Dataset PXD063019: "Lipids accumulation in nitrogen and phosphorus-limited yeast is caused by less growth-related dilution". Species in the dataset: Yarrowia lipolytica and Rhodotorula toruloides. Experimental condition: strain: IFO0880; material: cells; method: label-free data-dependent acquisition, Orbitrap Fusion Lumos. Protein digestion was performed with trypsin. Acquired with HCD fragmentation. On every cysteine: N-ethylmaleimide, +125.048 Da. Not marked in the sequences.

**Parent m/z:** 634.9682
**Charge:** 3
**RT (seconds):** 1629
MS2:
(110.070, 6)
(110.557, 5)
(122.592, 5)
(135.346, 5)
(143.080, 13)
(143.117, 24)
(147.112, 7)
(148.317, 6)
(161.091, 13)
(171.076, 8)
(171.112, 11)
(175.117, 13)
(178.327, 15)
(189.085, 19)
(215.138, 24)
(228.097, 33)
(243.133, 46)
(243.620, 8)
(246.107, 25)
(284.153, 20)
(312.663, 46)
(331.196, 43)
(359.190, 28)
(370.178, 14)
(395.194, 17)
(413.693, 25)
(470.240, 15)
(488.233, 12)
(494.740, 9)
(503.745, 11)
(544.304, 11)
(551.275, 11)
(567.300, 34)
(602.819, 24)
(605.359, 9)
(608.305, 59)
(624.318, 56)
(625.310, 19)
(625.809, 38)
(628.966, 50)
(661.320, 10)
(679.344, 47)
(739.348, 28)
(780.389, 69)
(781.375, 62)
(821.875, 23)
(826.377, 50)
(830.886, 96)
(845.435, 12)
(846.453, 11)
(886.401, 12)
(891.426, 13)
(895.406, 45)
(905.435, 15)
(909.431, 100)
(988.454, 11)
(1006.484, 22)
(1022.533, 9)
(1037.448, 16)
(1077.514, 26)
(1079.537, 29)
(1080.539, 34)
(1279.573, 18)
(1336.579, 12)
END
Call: LEVYRDETASDGPSAHR 99%
PTMs: none | Chemical formula: C79H123N25O30 | Calculated mass: 1901.8868 Da | Precursor mass error: -2.1 ppm | Bonds covered: 10 of 16 | Measured neutral mass: 1901.883 Da | Residues whose order the peaks leave open: V3-E7, S14-H16
Peak labels: 830.886: y15++; 624.318: y6; 628.966: precursor-H2O+++; 826.377: y8; 243.133: b2; 312.663: y6++; 895.406: y16++; 567.300: y5; 739.348: y7; 1077.514: b9; 413.693: y8++; 215.138: a2; 821.875: y15-H2O++; 1006.484: b8; 284.153: y5++; 1279.573: b11; 905.435: b7; 470.240: y4; 370.178: y7++; 175.117: y1; 1336.579: b12; 886.401: y16-H2O++; 503.745: b8++; 494.740: b8-H2O++; 110.070: imm(H)